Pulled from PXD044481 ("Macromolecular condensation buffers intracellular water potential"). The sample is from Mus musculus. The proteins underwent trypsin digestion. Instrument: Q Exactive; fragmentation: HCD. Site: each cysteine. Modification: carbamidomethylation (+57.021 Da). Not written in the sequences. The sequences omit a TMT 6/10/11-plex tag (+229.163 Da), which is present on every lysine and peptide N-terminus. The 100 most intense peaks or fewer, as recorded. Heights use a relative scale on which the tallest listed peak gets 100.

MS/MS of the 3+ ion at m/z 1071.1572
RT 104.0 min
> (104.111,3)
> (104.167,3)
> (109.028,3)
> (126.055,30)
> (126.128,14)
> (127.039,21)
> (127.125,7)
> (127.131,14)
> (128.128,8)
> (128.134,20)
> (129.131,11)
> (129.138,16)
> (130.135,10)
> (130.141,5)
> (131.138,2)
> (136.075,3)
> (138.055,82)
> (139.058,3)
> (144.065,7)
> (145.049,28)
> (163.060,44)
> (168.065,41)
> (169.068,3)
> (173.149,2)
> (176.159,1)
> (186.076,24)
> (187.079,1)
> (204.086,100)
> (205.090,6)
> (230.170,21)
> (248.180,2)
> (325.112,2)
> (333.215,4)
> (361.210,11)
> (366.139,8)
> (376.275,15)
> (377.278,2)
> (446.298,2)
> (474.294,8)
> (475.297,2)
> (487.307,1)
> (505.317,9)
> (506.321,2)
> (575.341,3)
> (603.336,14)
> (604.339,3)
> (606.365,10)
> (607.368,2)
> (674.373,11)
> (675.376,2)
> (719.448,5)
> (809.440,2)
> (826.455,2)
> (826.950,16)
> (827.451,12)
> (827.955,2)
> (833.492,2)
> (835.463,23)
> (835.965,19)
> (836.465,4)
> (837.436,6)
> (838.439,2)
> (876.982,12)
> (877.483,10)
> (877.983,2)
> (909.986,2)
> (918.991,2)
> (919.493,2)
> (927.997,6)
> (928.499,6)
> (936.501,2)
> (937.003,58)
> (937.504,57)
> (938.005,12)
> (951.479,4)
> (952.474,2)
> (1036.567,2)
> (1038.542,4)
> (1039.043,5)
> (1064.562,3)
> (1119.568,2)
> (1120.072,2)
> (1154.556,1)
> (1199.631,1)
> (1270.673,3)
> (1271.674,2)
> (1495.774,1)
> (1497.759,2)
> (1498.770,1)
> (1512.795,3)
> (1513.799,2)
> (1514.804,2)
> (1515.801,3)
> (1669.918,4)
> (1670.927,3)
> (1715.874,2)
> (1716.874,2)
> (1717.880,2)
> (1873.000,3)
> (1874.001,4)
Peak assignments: 376.275 y1+ +K | 505.317 y2+ +E | 606.365 y3+ +T | 719.448 y4+ +L | 833.492 y5+ +N | 361.210 b1+ +M | 474.294 b2+ +L | 603.336 b3+ +E | 674.373 b4+ +A | 837.436 b5+ +Y | 951.479 b6+ +N | 1064.562 b7+ +L | 487.307 y2-H2O+ | 333.215 a1+ | 446.298 a2+ | 575.341 a3+ | 809.440 a5+ | 1036.567 a7+ | 138.055 HexNAc fragment oxonium | 144.065 HexNAc fragment oxonium | 168.065 HexNAc-2H2O oxonium | 186.076 HexNAc-H2O oxonium | 204.086 HexNAc oxonium | 366.139 HexHexNAc oxonium | 835.463 Y0++ | 937.003 Y1++ | 1038.542 Y2++ | 1119.568 Y3++ | 1669.918 Y0+ | 1873.000 Y1+ | 136.075 immonium Y | 230.170 tag ion | 126.128 reporter ion | 127.125 reporter ion | 127.131 reporter ion | 128.128 reporter ion | 128.134 reporter ion | 129.131 reporter ion | 129.138 reporter ion | 130.135 reporter ion | 130.141 reporter ion | 131.138 reporter ion | 139.058 HexNAc fragment oxonium 13C | 169.068 HexNAc-2H2O oxonium 13C | 187.079 HexNAc-H2O oxonium 13C | 205.090 HexNAc oxonium 13C | 377.278 y1+ 13C | 475.297 b2+ 13C | 506.321 y2+ 13C | 604.339 b3+ 13C | 607.368 y3+ 13C | 675.376 b4+ 13C | 835.965 Y0++ 13C | 836.465 Y0++ 13C2 | 838.439 b5+ 13C | 937.504 Y1++ 13C | 938.005 Y1++ 13C2 | 952.474 b6+ 13C | 1039.043 Y2++ 13C | 1120.072 Y3++ 13C | 1670.927 Y0+ 13C | 1874.001 Y1+ 13C
ID: MLEAYN(+1540.53)LTEK picked at isotope +1
Confidence: 90%
PTMs: an N-glycan of composition HexNAc2Hex7 on N6
Elemental formula: C127[13C]8H222N16[15N]2O67S
Calculated mass: 3209.4448 Da
Share of listed intensity explained: 75%
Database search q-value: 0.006
Protein match: Collagen alpha-1(XII) chain (Col12a1, Q60847)
Precursor neutral mass: 3210.450 Da (M+1 peak)